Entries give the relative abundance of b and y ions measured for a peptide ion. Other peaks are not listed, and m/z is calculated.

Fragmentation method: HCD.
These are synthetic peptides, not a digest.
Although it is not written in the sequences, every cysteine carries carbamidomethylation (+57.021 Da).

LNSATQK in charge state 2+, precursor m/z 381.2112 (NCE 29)
147.1128(2099) = y1,
228.1343(2800) = b2,
275.1714(2199) = y2,
315.1663(600) = b3,
376.2191(4399) = y3,
447.2562(1800) = y4,
534.2882(9999) = y5,
648.3311(9101) = y6

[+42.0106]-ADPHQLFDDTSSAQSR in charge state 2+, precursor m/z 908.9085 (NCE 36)
175.1190(3100) = y1,
229.0819(400) = b2,
262.1510(1300) = y2,
326.1347(2700) = b3,
390.2096(900) = y3,
461.2467(1200) = y4,
463.1936(4699) = b4,
548.2787(1100) = y5,
591.2521(3798) = b5,
635.3107(1700) = y6,
704.3362(1000) = b6,
736.3584(9999) = y7,
746.3448(1899) = y13 2+,
794.8712(1000) = y14 2+,
851.3854(7099) = y8,
852.3846(2400) = y15 2+,
966.4123(4599) = y9,
1113.4807(7499) = y10,
1226.5648(7597) = y11,
1354.6233(3798) = y12,
1491.6823(500) = y13

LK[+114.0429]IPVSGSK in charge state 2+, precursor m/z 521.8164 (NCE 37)
147.1128(600) = y1,
234.1448(600) = y2,
291.1663(900) = y3,
356.2292(2099) = b2,
378.1983(3798) = y4,
465.2744(200) = y8 2+,
469.3133(1300) = b3,
477.2667(700) = y5,
574.3195(9999) = y6,
687.4036(4299) = y7,
929.5414(400) = y8

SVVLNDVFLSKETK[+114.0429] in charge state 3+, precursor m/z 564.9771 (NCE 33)
187.1077(9999) = b2,
261.1557(400) = y1,
286.1761(1400) = b3,
399.2602(400) = b4,
410.2322(200) = y6 2+,
513.3031(800) = b5,
590.8140(300) = y9 2+,
619.3409(1400) = y4,
628.3301(1200) = b6,
647.8355(700) = y10 2+,
704.3776(700) = y11 2+,
706.3730(5800) = y5,
819.4570(5400) = y6,
966.5255(8100) = y7,
1065.5939(1600) = y8,
1180.6208(1600) = y9,
1294.6637(2099) = y10

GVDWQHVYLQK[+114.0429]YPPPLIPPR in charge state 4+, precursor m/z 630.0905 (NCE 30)
157.0972(1800) = b2,
175.1190(2800) = y1,
185.1159(900) = y3 2+,
241.6579(200) = y4 2+,
272.1241(800) = b3,
272.1717(1200) = y2,
346.7263(700) = y6 2+,
369.2245(9999) = y3,
395.2527(2300) = y7 2+,
443.7791(2199) = y8 2+,
482.3085(3501) = y4,
595.3926(1999) = y5,
692.4454(5400) = y6,
723.3209(700) = b6,
789.4981(3100) = y7,
822.3893(1800) = b7,
864.9283(300) = b13 2+,
886.5509(3999) = y8,
913.4547(400) = b14 2+,
985.4526(1000) = b8,
1018.5231(700) = b16 2+,
1049.6143(400) = y9,
1098.5367(900) = b9,
1226.5953(700) = b10

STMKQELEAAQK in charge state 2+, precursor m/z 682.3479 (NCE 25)
147.1128(3730) = y1,
189.0870(1791) = b2,
275.1714(3283) = y2,
320.1275(597) = b3,
346.2085(2837) = y3,
409.7075(149) = b7 2+,
417.2456(5673) = y4,
448.2224(1791) = b4,
474.2288(746) = b8 2+,
509.7473(1791) = b9 2+,
522.7878(6269) = y9 2+,
545.2659(1194) = b10 2+,
546.2882(2685) = y5,
576.2810(2986) = b5,
588.3081(8803) = y10 2+,
609.2952(448) = b11 2+,
638.8319(1940) = y11 2+,
659.3723(3432) = y6,
705.3236(2239) = b6,
788.4149(5371) = y7,
818.4077(1791) = b7,
916.4734(9999) = y8,
947.4503(2536) = b8,
1018.4874(1791) = b9,
1044.5684(2536) = y9,
1089.5245(2986) = b10,
1175.6089(1343) = y10,
1217.5830(1940) = b11

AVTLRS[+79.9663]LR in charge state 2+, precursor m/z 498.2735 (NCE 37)
171.1128(6201) = b2,
175.1190(9999) = y1,
271.1765(400) = b5 2+,
272.1605(2500) = b3,
288.2030(5898) = y2,
413.2208(500) = y6 2+,
541.3456(1100) = b5,
708.3440(300) = b6,
825.4342(600) = y6